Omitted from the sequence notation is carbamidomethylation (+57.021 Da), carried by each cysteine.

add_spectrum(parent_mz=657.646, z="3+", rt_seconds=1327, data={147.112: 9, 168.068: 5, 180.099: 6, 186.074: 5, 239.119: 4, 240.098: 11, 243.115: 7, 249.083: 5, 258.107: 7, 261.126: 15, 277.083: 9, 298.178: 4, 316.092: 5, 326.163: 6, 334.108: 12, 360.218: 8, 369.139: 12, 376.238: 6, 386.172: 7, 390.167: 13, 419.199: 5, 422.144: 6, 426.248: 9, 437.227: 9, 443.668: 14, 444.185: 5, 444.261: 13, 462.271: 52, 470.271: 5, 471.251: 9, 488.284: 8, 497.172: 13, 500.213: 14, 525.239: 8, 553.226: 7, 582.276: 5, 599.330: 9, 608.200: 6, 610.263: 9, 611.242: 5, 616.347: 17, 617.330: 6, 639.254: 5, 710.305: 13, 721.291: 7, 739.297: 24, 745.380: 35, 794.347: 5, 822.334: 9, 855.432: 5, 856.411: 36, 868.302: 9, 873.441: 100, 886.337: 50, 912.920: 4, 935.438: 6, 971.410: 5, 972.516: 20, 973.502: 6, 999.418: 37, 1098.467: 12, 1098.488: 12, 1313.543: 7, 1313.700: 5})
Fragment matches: 147.11 -> y1 | 240.10 -> int QE-H2O | 243.12 -> b2-H2O | 258.11 -> int QE | 261.13 -> b2 | 277.08 -> int M(+15.99)E | 334.11 -> int GEM(+15.99) | 360.22 -> y3 | 390.17 -> b3 | 437.23 -> y7(2+) | 470.27 -> y4-H2O | 471.25 -> y4-NH3 | 488.28 -> y4 | 497.17 -> int M(+15.99)EYG | 500.21 -> int EQQN | 525.24 -> a4 | 553.23 -> b4 | 610.26 -> b5 | 616.35 -> y5 | 721.29 -> b6-H2O | 739.30 -> b6 | 745.38 -> y6 | 822.33 -> b7-CH4SO | 855.43 -> y7-H2O | 856.41 -> y7-NH3 | 873.44 -> y7 | 886.34 -> b7 | 972.52 -> y8 | 999.42 -> b8 | 1098.49 -> b9
Putative peptide: LM(+15.99)EYGEM(+15.99)LVQEQQNVK
Confidence: very high
Calculated monoisotopic mass: 1969.9125 Da
Explained intensity: 65%
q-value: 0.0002
Order not fixed by the main ion series: L1-M2, N14-V15

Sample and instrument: Sample conditions: organism: Physcomitrella patens. The protease here was trypsin. Analysis was carried out on TripleTOF 5600.